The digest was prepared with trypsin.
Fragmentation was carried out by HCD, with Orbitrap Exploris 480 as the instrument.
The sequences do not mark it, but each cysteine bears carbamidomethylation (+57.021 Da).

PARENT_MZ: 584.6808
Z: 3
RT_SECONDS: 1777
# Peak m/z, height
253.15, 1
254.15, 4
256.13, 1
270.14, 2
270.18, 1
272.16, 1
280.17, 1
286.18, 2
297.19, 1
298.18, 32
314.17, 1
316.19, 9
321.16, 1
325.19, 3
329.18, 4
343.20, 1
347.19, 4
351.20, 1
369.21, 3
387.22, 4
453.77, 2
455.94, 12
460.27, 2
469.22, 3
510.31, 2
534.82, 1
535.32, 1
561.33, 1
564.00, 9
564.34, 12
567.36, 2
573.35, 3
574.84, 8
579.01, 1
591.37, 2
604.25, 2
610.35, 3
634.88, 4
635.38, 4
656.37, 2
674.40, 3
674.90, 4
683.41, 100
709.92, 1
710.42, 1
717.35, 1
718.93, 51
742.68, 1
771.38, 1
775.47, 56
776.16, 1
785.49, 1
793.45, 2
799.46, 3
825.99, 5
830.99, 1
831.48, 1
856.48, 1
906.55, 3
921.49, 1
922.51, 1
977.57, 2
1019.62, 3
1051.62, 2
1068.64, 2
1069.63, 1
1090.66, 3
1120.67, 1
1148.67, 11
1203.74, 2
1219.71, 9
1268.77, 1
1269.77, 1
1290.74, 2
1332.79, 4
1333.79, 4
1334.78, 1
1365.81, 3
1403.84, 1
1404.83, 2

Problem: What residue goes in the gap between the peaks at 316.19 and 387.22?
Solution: A difference of 71.03 is observed; it matches alanine (A), residue mass 71.04.

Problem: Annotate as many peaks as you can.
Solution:
- 256.13: internal APS
- 286.18: internal TLA
- 298.18: b3-H2O
- 314.17: internal LEA
- 316.19: b3
- 329.18: y3-H2O
- 347.19: y3
- 369.21: b4-H2O
- 387.22: b4
- 460.27: y4
- 534.82: y9++
- 535.32: y9++ isotope
- 573.35: y5
- 579.01: precursor-NH3+++
- 591.37: y10++
- 634.88: y11++
- 635.38: y11++ isotope
- 674.40: y12-H2O++
- 674.90: y12-NH3++
- 683.41: y12++
- 709.92: y13-H2O++
- 710.42: y13-NH3++
- 718.93: y13++
- 775.47: y14++
- 799.46: y7
- 825.99: y15++
- 1051.62: y9-NH3
- 1068.64: y9
- 1268.77: y11
- 1269.77: y11 isotope
- 1365.81: y12

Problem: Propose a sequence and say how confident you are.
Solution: TTLAPSILRPEILEAK (0.99)

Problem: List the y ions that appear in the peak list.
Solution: y3, y4, y5, y7, y9, y10, y11, y12, y13, y14 and y15.